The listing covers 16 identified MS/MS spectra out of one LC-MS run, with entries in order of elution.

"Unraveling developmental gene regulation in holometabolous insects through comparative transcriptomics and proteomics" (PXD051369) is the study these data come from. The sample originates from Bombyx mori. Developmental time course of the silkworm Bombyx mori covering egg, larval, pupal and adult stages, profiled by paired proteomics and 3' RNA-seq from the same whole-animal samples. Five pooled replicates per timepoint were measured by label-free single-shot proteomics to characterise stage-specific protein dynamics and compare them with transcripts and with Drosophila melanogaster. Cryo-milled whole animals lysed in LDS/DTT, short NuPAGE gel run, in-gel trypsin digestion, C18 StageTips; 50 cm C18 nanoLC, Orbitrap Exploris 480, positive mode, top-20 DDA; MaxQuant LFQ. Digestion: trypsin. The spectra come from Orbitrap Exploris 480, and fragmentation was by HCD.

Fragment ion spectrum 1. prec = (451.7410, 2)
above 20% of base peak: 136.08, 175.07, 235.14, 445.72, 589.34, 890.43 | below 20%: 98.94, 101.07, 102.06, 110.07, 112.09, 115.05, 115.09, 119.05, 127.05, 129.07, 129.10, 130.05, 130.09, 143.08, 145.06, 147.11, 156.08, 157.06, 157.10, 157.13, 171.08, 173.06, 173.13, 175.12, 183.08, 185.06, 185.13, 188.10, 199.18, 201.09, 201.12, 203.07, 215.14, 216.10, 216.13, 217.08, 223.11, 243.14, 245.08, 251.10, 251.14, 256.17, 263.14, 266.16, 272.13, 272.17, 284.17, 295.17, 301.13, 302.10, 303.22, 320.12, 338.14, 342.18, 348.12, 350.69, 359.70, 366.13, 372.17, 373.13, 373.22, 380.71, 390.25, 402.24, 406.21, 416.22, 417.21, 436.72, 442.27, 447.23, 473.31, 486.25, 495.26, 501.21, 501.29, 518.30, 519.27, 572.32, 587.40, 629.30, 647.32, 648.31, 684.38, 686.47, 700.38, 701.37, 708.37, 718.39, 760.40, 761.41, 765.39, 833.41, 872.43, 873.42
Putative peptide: AAIEAYHK
Confidence: confident, 98%
Matched peaks: y1 (147.11), y2 (284.17), y3 (447.23), y5 (647.32), y6 (760.40), y6^2 (380.71), y7^2 (416.22), b2 (143.08), b3 (256.17), y1-H2O (129.10), y1-NH3 (130.09), y2-H2O (266.16), y5-H2O (629.30), a2 (115.09), internal AYH (372.17), internal EAYH (501.21), Imm-E (102.06), Imm-H (110.07), Imm-Y (136.08)

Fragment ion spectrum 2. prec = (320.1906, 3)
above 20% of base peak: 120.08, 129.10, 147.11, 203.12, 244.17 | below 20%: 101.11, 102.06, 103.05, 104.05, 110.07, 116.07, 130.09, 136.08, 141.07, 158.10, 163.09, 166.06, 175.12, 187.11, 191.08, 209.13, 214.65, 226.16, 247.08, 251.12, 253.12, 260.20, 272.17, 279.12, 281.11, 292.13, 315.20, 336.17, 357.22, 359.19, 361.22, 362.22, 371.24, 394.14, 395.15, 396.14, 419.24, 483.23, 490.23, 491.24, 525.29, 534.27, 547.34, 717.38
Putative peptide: LKDVNELK
Confidence: fairly confident, 90%
Matched peaks: y1 (147.11), y2 (260.20), y6 (717.38), y6^2 (359.19), y1-H2O (129.10), y1-NH3 (130.09), Imm-K (101.11), Imm-E (102.06)

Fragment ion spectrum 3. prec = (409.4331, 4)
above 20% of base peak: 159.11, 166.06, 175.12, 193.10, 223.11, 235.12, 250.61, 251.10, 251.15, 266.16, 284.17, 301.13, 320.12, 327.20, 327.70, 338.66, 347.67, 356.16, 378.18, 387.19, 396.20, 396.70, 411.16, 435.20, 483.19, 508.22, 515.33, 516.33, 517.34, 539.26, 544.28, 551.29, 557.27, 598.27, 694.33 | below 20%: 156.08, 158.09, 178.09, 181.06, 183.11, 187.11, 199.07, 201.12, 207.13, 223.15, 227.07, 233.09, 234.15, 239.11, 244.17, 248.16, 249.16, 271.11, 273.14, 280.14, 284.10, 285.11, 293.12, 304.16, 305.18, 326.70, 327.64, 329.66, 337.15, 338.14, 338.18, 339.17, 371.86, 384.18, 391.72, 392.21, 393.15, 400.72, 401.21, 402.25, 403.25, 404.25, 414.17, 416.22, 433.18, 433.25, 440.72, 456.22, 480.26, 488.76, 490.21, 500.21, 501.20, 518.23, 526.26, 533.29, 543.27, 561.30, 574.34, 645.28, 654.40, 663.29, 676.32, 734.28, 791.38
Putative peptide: YSYSVEDPHTGDHK
Confidence: confident, 99%
Matched peaks: y2 (284.17), y4 (456.22), y5 (557.27), y6 (694.33), y6^2 (347.67), y7 (791.38), y9^2 (518.23), b2 (251.10), b3 (414.17), b4 (501.20), y2-H2O (266.16), y5-H2O (539.26), y6-H2O (676.32), y6-H2O^2 (338.66), y7-H2O^2 (387.19), b2-H2O (233.09), b4-H2O (483.19), a2 (223.11), internal SYS-H2O (320.12), internal SYS (338.14), internal HTGD (411.16), internal PHTGD (508.22), internal PHTGDH (645.28)
Likely also present: AAHISALQQASK, charge 3, m/z 408.89; its peaks: y2 (234.15), b3 (280.14), y3 (305.18), b6 (551.29), y5 (561.30)

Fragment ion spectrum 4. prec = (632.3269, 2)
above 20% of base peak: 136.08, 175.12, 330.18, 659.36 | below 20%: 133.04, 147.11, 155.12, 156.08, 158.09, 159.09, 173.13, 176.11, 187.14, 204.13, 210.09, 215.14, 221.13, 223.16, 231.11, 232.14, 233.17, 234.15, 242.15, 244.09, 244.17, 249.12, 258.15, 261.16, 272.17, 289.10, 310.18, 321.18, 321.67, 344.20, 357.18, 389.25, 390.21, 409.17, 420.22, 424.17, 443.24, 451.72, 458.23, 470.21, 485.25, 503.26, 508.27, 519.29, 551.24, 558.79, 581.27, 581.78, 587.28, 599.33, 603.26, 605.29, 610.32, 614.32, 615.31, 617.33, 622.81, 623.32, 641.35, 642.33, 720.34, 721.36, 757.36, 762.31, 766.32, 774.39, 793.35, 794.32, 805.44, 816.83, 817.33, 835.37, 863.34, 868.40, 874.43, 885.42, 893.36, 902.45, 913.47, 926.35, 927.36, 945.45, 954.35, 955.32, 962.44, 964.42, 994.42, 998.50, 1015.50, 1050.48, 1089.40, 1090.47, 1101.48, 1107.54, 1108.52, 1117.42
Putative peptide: FTLQDPSSGRR
Confidence: confident, 99%
Matched peaks: y1 (175.12), y6 (659.36), y6^2 (330.18), y7 (774.39), y8 (902.45), y8^2 (451.72), y9^2 (508.27), y10^2 (558.79), b2 (249.12), b5 (605.29), y1-NH3 (158.09), y6-H2O (641.35), y6-NH3 (642.33), y6-H2O^2 (321.18), y6-NH3^2 (321.67), y7-NH3 (757.36), y8-NH3 (885.42), y9-NH3 (998.50), b2-H2O (231.11), b3-H2O (344.20), b5-H2O (587.28), a2 (221.13), precursor-H2O^2 (623.32), internal TL-CO (187.14), internal TL (215.14), internal LQ (242.15), internal QD (244.09), internal LQD (357.18), internal PSSGR (485.25)

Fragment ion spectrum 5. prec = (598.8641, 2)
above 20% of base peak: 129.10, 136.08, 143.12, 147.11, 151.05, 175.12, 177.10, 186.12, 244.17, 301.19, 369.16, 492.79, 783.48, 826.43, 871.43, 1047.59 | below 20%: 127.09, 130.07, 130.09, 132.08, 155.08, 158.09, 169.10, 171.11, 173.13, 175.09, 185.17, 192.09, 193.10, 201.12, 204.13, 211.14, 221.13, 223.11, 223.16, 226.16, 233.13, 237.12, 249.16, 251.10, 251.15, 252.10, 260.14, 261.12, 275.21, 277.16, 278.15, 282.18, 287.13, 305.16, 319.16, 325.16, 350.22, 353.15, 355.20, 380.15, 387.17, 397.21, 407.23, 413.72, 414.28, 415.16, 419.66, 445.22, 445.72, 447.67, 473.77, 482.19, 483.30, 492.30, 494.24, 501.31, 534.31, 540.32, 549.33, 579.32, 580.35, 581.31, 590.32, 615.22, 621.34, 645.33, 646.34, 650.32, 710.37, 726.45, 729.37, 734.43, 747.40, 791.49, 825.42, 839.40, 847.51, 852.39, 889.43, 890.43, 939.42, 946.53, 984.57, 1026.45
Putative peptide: VIHLTNLMKK
Confidence: fairly confident, 90%
Matched peaks: y1 (147.11), y2 (275.21), y6 (734.43), y7 (847.51), y8 (984.57), y8^2 (492.79), y9^2 (549.33), b3 (350.22), b7 (791.49), y1-H2O (129.10), y1-NH3 (130.09), y9-H2O^2 (540.32), a2 (185.17)

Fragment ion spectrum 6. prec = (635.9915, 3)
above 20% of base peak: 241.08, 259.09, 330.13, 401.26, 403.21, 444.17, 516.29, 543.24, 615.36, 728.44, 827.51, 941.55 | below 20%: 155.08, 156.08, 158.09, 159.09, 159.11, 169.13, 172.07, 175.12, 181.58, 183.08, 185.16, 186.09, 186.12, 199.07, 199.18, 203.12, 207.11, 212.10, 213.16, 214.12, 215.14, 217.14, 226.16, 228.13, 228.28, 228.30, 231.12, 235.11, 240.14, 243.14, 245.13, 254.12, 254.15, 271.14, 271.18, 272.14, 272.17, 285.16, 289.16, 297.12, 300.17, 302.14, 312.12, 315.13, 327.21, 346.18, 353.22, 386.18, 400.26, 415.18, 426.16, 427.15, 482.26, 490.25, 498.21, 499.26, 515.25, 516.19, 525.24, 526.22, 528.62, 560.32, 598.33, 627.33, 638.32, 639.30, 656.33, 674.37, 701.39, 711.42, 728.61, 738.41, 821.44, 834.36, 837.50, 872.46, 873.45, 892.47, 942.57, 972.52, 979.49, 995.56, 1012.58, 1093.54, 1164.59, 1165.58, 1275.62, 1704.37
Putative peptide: NGVLMVQANSAFNHYLK
Confidence: fairly confident, 90%
Matched peaks: y4 (560.32), y5 (674.37), y6 (821.44), y7 (892.47), y8 (979.49), y8^2 (490.25), y9 (1093.54), y10 (1164.59), b2 (172.07), b3 (271.14), y11-NH3 (1275.62), y11-NH3^2 (638.32), b3-NH3 (254.12)

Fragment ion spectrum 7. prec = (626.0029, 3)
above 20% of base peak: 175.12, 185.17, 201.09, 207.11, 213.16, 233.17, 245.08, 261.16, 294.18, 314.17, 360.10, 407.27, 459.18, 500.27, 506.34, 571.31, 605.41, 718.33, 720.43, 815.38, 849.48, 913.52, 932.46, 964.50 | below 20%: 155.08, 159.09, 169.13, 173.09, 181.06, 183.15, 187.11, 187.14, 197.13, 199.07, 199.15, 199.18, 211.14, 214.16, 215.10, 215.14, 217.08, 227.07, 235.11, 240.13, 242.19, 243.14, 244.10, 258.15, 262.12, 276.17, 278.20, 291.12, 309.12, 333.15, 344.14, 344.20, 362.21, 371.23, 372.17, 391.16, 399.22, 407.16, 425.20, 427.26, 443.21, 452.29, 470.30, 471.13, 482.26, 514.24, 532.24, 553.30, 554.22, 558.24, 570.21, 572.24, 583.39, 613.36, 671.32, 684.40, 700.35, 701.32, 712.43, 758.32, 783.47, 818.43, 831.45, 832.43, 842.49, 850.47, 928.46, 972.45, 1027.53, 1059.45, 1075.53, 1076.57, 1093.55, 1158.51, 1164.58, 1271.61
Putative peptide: VIKELEAEDEDVVLFK
Confidence: confident, 99%
Matched peaks: y2 (294.18), y3 (407.27), y4 (506.34), y5 (605.41), y6 (720.43), y7 (849.48), y8 (964.50), y9 (1093.55), y10 (1164.58), y14^2 (832.43), b2 (213.16), b4 (470.30), b5 (583.39), b6 (712.43), b7 (783.47), b9 (1027.53), b11 (1271.61), y2-H2O (276.17), y9-H2O (1075.53), b4-H2O (452.29), a2 (185.17), internal LEA (314.17), internal EDV (344.14), internal DED (360.10), internal IKE (371.23), internal ELEA (443.21), internal DEDV (459.18), internal KELE (500.27)

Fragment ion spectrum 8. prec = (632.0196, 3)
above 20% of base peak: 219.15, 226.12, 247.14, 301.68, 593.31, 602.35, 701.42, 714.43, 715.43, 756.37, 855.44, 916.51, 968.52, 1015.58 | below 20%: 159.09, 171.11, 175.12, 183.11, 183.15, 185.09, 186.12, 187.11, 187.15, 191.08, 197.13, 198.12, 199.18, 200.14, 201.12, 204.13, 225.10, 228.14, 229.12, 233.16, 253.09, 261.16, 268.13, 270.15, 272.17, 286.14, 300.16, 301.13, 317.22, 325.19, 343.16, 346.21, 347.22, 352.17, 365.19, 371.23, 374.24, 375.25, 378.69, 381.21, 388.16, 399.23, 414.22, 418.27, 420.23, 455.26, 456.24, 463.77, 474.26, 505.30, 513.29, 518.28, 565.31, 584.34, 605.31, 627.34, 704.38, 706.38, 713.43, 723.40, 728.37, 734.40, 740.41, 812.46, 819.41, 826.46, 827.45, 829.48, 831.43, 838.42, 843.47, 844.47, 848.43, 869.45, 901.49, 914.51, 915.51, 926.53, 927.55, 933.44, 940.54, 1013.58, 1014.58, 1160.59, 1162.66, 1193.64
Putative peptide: VENLHYVLPQVPSTIGK
Confidence: confident, 99%
Matched peaks: y2 (204.13), y3 (317.22), y4 (418.27), y5 (505.30), y6 (602.35), y6^2 (301.68), y7 (701.42), y8 (829.48), y9 (926.53), y9^2 (463.77), b2 (229.12), b3 (343.16), b4 (456.24), b5 (593.31), b6 (756.37), b6^2 (378.69), b7 (855.44), b8 (968.52), b10 (1193.64), y2-H2O (186.12), y2-NH3 (187.11), y6-H2O (584.34), y8-NH3 (812.46), y9-NH3^2 (455.26), a2 (201.12), a5 (565.31), a6 (728.37), a7 (827.45), internal IG (171.11), internal PS (185.09), internal VP (197.13), internal PQ-CO (198.12), internal NL-CO (200.14), internal PQ (226.12), internal NL (228.14), internal PST-H2O (268.13), internal PST (286.14), internal HY (301.13), internal PQV (325.19), internal NLH (365.19), internal PSTI (399.23)

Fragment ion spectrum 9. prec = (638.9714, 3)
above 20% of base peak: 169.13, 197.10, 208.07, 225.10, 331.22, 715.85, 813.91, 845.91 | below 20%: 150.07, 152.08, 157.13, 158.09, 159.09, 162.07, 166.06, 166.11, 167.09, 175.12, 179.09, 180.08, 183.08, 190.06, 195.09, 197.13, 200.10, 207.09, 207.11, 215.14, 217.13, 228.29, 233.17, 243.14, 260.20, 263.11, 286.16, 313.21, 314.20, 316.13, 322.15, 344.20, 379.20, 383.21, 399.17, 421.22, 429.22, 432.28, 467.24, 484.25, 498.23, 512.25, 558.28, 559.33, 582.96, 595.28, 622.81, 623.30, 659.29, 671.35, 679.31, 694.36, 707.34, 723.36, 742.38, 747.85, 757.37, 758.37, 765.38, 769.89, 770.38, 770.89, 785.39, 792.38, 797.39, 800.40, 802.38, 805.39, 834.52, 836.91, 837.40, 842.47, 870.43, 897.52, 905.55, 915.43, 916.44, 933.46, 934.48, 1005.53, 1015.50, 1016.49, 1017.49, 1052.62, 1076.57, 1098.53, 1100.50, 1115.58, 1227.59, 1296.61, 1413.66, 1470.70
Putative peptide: SHPVWEM[Oxidation]VMNELDRR
Confidence: confident, 98%
Matched peaks: y1 (175.12), y2 (331.22), y2^2 (166.11), y4 (559.33), y7 (933.46), y7^2 (467.24), y11^2 (747.85), y12^2 (797.39), y13^2 (845.91), b2 (225.10), b3 (322.15), b4 (421.22), y1-NH3 (158.09), y2-H2O (313.21), y2-NH3 (314.20), y3-NH3 (429.22), y5-NH3 (671.35), y6-NH3 (785.39), y7-NH3 (916.44), y8-NH3 (1015.50), y11-CH4SO^2 (715.85), y12-CH4SO^2 (765.38), y13-CH4SO^2 (813.91), y13-H2O^2 (836.91), y13-NH3^2 (837.40), b2-H2O (207.09), a2 (197.10), internal PVW (383.21), internal PVWE (512.25), internal PVWEM[Oxidation] (659.29), Imm-W (159.09)

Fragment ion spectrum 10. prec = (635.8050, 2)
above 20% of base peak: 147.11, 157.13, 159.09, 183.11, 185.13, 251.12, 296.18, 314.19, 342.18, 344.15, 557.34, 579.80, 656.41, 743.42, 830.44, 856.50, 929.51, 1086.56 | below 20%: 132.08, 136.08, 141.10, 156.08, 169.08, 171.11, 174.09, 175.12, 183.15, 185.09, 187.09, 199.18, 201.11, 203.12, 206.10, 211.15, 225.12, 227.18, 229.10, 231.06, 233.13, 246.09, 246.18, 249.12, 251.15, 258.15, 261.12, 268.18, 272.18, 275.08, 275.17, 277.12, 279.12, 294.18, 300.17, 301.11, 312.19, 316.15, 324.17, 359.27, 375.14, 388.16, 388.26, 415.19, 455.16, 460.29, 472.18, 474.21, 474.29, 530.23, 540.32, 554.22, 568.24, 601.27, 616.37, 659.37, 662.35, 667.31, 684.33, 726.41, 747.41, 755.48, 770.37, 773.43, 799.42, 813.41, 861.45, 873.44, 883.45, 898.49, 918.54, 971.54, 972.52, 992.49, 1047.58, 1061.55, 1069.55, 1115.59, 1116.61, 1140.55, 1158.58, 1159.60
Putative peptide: MFMNMEVLQK
Confidence: fairly confident, 90%
Matched peaks: y1 (147.11), y2 (275.17), y3 (388.26), y5 (616.37), y6 (747.41), y7 (861.45), y8 (992.49), b2 (279.12), y5-NH3^2 (300.17), a2 (251.12)
Likely also present: ALNDIWPTLAR, charge 2, m/z 635.35; its peaks: y1 (175.12), b2 (185.13), y4 (460.29), y5 (557.34), y6 (743.42), y7 (856.50), y8 (971.54)

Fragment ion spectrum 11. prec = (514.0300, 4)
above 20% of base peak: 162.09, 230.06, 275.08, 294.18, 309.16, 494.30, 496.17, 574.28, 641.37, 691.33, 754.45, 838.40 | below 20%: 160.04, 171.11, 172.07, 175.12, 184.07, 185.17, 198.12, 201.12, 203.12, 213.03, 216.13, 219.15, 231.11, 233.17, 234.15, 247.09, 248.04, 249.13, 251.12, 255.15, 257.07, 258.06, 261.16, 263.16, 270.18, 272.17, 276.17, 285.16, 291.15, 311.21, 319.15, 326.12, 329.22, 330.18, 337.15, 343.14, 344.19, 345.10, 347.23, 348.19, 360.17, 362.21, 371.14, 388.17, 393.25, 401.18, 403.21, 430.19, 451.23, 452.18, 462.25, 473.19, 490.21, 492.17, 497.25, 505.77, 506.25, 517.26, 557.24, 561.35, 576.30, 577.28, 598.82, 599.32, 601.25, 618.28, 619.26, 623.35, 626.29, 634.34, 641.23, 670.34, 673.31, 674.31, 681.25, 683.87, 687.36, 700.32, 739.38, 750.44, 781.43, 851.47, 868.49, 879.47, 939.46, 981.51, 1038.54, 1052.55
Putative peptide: SKLPYDLHLEAVLGNMPR
Confidence: fairly confident, 90%
Matched peaks: y1 (175.12), y2 (272.17), y3 (403.21), y4 (517.26), y5 (574.28), y6 (687.36), b2 (216.13), b3 (329.22), b10^2 (598.82), b11^2 (634.34), b12^2 (683.87), y2-NH3 (255.15), y6-NH3 (670.34), b2-H2O (198.12), b3-H2O (311.21), b10^2 M+1 (599.32)

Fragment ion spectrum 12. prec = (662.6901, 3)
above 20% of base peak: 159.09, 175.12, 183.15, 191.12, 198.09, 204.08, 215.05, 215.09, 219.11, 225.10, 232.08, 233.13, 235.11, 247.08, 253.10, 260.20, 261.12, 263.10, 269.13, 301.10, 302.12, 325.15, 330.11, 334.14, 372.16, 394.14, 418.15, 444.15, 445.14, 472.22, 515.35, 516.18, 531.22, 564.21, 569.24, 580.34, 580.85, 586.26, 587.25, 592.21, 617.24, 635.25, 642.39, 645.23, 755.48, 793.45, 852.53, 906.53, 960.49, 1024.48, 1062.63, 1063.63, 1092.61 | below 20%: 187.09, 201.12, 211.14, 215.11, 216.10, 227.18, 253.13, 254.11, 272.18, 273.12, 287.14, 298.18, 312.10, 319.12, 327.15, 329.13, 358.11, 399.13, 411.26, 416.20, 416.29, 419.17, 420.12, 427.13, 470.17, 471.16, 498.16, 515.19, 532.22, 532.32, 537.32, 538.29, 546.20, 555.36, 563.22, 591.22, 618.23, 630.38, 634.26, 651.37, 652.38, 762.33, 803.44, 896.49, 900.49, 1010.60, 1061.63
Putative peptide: M[Oxidation]IGIC[Carbamidomethyl]GNLTSAPISPLVAR
Confidence: fairly confident, 90%
Matched peaks: y1 (175.12), y5 (555.36), y6 (642.39), y7 (755.48), y8 (852.53), y10 (1010.60), b2 (261.12), b7 (762.33), a2 (233.13)

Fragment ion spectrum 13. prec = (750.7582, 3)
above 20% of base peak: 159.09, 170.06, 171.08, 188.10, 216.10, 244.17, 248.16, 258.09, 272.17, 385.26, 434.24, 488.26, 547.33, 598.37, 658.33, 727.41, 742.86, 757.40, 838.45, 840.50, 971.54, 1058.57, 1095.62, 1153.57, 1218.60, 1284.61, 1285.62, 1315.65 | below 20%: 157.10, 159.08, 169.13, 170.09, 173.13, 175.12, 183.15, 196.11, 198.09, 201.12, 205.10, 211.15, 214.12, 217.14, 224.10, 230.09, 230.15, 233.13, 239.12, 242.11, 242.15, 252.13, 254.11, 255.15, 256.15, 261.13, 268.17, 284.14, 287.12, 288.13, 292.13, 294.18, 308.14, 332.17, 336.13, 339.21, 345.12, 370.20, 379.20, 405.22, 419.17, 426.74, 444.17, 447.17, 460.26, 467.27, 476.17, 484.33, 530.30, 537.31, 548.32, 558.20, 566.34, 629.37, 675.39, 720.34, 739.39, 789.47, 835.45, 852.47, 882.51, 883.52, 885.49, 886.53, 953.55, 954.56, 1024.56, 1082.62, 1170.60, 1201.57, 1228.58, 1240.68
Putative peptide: M[Oxidation]LAGVPATLATIPIQQVNTAPK
Confidence: fairly confident, 90%
Matched peaks: y2 (244.17), y5 (530.30), y6 (629.37), y8 (885.49), y10 (1095.62), y10^2 (548.32), b2 (261.13), b3 (332.17), b5 (488.26), b8 (757.40), y8-H2O^2 (434.24), b3-CH4SO (268.17), b8-H2O (739.39), b9-H2O (852.47), b11-H2O (1024.56), a2 (233.13), a5 (460.26)
Likely also present: WPC[Carbamidomethyl]SMLENVLPR, charge 2, m/z 751.37; its peaks: y1 (175.12), y2 (272.17), y3 (385.26), b3 (444.17), y4 (484.33), y5 (598.37), y6 (727.41), y7 (840.50), y8 (971.54), y9 (1058.57), y10 (1218.60), y11 (1315.65)

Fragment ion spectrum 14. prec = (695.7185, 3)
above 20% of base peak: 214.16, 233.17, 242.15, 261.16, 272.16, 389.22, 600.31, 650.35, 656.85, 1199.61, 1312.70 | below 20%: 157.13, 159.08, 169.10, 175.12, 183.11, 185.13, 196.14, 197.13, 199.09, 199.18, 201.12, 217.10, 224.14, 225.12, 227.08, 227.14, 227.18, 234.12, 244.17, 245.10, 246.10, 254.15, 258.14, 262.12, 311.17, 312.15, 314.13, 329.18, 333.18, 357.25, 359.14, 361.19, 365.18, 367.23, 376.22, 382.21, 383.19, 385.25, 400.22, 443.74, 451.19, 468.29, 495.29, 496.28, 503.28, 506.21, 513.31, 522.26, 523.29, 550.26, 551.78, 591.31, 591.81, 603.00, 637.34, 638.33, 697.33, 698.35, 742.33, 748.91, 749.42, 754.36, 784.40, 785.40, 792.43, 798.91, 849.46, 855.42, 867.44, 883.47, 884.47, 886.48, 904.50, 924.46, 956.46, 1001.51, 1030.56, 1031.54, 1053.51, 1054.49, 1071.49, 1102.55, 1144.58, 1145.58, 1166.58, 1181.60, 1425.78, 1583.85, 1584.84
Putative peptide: FLQISAILPTDHVFGLGEK
Confidence: confident, 99%
Matched peaks: y3 (333.18), y5 (503.28), y6 (650.35), y7 (749.42), y8 (886.48), y8^2 (443.74), y9 (1001.51), y10 (1102.55), y10^2 (551.78), y11 (1199.61), y11^2 (600.31), y12 (1312.70), y12^2 (656.85), y13 (1425.78), y14^2 (748.91), y15 (1583.85), y15^2 (792.43), b2 (261.16), b3 (389.22), y2-H2O (258.14), y11-H2O (1181.60), a2 (233.17), internal AI-CO (157.13), internal SA (159.08), internal IS-H2O (183.11), internal AI (185.13), internal IL-CO (199.18), internal IS (201.12), internal LQ-CO (214.16), internal IL (227.18), internal LQ (242.15), internal ISA-H2O (254.15), internal ISA (272.16), internal QIS-H2O (311.17), internal QIS (329.18), internal ISAI (385.25), internal QISA (400.22), internal PTDH (451.19), internal PTDHV (550.26), internal PTDHVF (697.33)

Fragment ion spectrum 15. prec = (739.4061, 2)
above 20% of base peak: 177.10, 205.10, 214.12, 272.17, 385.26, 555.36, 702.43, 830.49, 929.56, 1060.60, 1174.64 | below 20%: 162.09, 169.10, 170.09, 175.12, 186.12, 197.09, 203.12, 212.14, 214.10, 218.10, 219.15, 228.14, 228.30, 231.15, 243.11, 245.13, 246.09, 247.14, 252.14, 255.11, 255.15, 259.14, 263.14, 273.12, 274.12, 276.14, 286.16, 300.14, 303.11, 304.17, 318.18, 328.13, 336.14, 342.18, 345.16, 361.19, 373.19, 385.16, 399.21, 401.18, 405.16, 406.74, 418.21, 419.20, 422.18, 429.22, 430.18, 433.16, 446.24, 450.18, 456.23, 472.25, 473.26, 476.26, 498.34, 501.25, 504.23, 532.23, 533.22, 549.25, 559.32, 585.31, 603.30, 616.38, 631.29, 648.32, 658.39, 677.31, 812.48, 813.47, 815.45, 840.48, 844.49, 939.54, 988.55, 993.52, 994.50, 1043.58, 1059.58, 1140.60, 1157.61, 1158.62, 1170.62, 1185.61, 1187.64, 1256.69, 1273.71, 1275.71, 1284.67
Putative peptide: GFVNMVQFGLLPR
Confidence: confident, 99%
Matched peaks: y1 (175.12), y2 (272.17), y3 (385.26), y4 (498.34), y5 (555.36), y6 (702.43), y7 (830.49), y8 (929.56), y9 (1060.60), y10 (1174.64), y11 (1273.71), b2 (205.10), b3 (304.17), b4 (418.21), b5 (549.25), b6 (648.32), y2-NH3 (255.15), y7-NH3 (813.47), y9-NH3 (1043.58), y10-NH3 (1157.61), y11-NH3 (1256.69), b3-H2O (286.16), b4-NH3 (401.18), b5-NH3 (532.23), b6-NH3 (631.29), a2 (177.10), internal VN-CO (186.12), internal VN (214.12), internal NM-CO (218.10), internal FV-CO (219.15), internal VQ (228.14), internal NM (246.09), internal FV (247.14), internal QF (276.14), internal FGL (318.18), internal VNM (345.16), internal FVN (361.19), internal QFGL (446.24)

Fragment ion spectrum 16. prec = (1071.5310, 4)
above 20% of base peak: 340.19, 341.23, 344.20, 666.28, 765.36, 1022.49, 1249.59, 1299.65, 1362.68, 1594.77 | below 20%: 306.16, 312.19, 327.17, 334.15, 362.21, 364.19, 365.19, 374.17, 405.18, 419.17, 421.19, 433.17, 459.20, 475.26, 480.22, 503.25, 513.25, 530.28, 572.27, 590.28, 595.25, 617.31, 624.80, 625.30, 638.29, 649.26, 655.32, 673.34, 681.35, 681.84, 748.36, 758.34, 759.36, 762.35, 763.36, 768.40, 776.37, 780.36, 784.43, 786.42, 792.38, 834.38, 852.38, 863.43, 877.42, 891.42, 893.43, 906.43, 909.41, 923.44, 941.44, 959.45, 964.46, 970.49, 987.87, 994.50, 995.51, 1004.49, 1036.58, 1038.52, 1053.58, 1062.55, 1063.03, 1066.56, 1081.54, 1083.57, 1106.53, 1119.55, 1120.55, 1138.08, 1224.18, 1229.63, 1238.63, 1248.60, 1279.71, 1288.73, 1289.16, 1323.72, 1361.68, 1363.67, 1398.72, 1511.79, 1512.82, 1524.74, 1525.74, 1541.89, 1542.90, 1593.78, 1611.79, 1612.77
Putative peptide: QAMQTILSELNPGDYFSILSFDSDVLVTDIADADKEPPK
Confidence: fairly confident, 85%
Matched peaks: y3 (341.23), y7 (784.43), y9 (970.49), y10 (1083.57), y12 (1299.65), y13 (1398.72), y14 (1511.79), y20^2 (1081.54), y21^2 (1138.08), b4 (459.20), b6 (673.34), b7 (786.42), b11 (1229.63), y10-NH3 (1066.56), b6-H2O (655.32), b7-H2O (768.40)